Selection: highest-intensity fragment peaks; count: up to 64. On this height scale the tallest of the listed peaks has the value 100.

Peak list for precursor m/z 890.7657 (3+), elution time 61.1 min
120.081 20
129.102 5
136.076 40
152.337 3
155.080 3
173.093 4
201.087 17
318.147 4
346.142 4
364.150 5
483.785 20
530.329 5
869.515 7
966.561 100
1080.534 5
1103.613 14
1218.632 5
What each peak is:
966.561  y_9
136.076  Imm-Y
120.081  Imm-F
483.785  y_9^2
201.087  b_2
869.515  y_8
129.102  y_1-H2O
530.329  y_5
1080.534  y_22^2
364.150  b_3
346.142  b_3-H2O
173.093  a_2
155.080  internal-GP
Putative peptide: EAYFTASESTGGDTSSIPPEITGPKK
Probability correct: 0.60
Next best: something else [0.40]
Precursor neutral mass: 2669.275 Da

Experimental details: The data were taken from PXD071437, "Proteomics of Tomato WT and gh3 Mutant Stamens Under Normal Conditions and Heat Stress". Organism(s): Solanum lycopersicum. Experimental condition: strain: Micro-Tom; material: stamens from 10 mm floral buds. Protease for the digest: trypsin. The instrument used was Q Exactive.